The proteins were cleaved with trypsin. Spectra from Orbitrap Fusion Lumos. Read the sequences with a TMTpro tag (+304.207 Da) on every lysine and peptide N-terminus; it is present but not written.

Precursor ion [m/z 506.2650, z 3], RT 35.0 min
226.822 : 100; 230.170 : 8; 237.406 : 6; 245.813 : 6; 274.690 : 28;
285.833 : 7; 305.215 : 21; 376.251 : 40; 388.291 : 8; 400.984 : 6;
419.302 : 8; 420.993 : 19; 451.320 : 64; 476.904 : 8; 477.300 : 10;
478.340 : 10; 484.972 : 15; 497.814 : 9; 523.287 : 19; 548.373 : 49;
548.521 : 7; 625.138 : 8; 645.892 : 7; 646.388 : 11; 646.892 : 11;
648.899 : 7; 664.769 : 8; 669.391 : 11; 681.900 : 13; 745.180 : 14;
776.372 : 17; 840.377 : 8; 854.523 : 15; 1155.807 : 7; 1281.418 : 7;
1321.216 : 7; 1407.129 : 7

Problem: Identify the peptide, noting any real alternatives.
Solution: AM(ox)SDDEPK
Conf.: secure, 99%

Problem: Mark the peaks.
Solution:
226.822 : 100 [n/a]; 230.170 : 8 [n/a]; 237.406 : 6 [n/a]; 245.813 : 6 [n/a]; 274.690 : 28 [y2(2+)];
285.833 : 7 [n/a]; 305.215 : 21 [cleaved tag]; 376.251 : 40 [b1]; 388.291 : 8 [n/a]; 400.984 : 6 [n/a];
419.302 : 8 [n/a]; 420.993 : 19 [n/a]; 451.320 : 64 [y1]; 476.904 : 8 [n/a]; 477.300 : 10 [n/a];
478.340 : 10 [n/a]; 484.972 : 15 [n/a]; 497.814 : 9 [n/a]; 523.287 : 19 [b2]; 548.373 : 49 [y2];
548.521 : 7 [n/a]; 625.138 : 8 [n/a]; 645.892 : 7 [n/a]; 646.388 : 11 [n/a]; 646.892 : 11 [n/a];
648.899 : 7 [n/a]; 664.769 : 8 [n/a]; 669.391 : 11 [n/a]; 681.900 : 13 [n/a]; 745.180 : 14 [n/a];
776.372 : 17 [b5-CH4SO]; 840.377 : 8 [b5]; 854.523 : 15 [n/a]; 1155.807 : 7 [n/a]; 1281.418 : 7 [n/a];
1321.216 : 7 [n/a]; 1407.129 : 7 [n/a]

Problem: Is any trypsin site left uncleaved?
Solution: Missed cleavages: none.

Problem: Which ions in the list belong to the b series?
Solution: b1, b2 and b5.

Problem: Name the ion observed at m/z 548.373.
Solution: The ion at m/z 548.373 is y2, corresponding to the last 2 residues (PK), charge 1+.

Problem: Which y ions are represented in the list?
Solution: y1 and y2.